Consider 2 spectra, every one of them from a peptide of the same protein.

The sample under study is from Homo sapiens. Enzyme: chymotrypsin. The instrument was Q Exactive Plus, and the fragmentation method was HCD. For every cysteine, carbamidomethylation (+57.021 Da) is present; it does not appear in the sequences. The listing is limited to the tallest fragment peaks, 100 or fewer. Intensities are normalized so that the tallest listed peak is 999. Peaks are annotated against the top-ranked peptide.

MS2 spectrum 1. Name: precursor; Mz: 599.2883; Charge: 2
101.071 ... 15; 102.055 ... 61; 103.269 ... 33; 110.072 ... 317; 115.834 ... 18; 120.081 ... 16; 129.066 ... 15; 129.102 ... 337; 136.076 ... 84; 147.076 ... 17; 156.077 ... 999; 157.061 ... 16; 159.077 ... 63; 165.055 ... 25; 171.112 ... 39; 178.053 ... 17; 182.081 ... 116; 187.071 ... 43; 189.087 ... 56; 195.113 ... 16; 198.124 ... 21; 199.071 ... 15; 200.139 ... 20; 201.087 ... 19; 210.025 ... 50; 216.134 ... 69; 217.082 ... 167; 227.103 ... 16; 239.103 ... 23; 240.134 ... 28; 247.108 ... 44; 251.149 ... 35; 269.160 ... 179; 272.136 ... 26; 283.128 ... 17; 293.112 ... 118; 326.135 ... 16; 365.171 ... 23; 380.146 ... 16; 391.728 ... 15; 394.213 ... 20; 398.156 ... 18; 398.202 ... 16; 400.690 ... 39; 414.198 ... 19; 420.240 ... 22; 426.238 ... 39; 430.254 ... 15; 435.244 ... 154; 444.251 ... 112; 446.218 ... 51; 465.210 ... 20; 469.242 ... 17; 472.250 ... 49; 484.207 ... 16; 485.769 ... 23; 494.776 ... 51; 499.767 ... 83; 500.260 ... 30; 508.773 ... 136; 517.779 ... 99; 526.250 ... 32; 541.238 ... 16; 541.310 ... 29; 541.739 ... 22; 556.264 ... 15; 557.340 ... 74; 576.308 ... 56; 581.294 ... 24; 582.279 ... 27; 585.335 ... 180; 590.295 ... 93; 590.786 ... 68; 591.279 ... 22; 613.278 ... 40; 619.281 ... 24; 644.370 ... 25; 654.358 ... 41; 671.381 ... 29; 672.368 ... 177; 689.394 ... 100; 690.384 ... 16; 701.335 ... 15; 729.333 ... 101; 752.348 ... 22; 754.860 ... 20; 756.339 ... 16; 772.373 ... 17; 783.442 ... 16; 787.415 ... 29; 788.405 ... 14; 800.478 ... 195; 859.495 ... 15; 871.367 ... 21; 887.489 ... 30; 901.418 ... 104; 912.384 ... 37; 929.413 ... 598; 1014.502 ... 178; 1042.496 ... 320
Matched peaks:
| m/z | ion |
|---|---|
| 156.08 | y1 |
| 269.16 | y2 |
| 398.20 | y3 |
| 469.24 | y4 |
| 446.22 | b4 |
| 272.14 | b5²⁺ |
| 729.33 | b7 |
| 365.17 | b7²⁺ |
| 400.69 | b8²⁺ |
| 929.41 | b9 |
| 465.21 | b9²⁺ |
| 1042.50 | b10 |
| 251.15 | y2-H2O |
| 582.28 | b6-H2O |
| 912.38 | b9-NH3 |
| 701.34 | a7 |
| 901.42 | a9 |
| 1014.50 | a10 |
| 159.08 | internal GE-CO |
| 187.07 | internal GE |
| 201.09 | internal EA |
| 102.06 | Imm-E |
| 110.07 | Imm-H |
Top hit: RGMTPGEAEIH (99%)

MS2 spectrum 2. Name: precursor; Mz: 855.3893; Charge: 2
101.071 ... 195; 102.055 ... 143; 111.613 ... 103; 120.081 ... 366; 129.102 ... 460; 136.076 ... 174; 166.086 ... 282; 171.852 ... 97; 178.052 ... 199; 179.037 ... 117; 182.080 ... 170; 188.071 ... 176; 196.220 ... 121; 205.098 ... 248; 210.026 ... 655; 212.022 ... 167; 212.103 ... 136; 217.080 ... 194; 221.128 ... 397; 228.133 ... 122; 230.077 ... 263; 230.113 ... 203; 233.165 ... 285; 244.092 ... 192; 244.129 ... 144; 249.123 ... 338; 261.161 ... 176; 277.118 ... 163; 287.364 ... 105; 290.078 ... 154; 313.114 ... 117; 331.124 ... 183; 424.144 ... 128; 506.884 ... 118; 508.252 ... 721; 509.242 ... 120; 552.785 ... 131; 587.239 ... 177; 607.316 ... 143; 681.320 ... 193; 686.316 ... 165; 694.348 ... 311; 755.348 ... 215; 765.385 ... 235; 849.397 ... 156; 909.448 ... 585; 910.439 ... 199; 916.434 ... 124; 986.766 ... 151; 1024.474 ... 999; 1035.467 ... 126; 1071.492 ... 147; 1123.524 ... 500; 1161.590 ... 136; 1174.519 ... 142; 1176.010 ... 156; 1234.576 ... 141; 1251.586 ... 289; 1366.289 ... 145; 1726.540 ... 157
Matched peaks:
| m/z | ion |
|---|---|
| 166.09 | y1 |
| 508.25 | y4 |
| 607.32 | y5 |
| 694.35 | y6 |
| 765.39 | y7 |
| 909.45 | y9 |
| 1024.47 | y10 |
| 1123.52 | y11 |
| 1251.59 | y12 |
| 230.08 | b2 |
| 331.12 | b3 |
| 587.24 | b5 |
| 686.32 | b6 |
| 277.12 | y2-H2O |
| 1234.58 | y12-NH3 |
| 681.32 | y13-H2O²⁺ |
| 313.11 | b3-H2O |
| 212.10 | internal TQ-H2O |
| 228.13 | internal QV |
| 230.11 | internal TQ |
| 244.13 | internal SVG |
| 101.07 | Imm-Q |
| 102.06 | Imm-E |
| 120.08 | Imm-F |
Top hit: DNTQQVDGSASVGREF (99%)

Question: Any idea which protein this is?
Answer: Band 4.1-like protein 1 (EPB41L1, Q9H4G0).

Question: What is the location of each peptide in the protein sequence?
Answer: RGMTPGEAEIH (262-272), DNTQQVDGSASVGREF (725-740).

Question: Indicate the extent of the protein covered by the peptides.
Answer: Sequence coverage: 27/881 residues, 3%.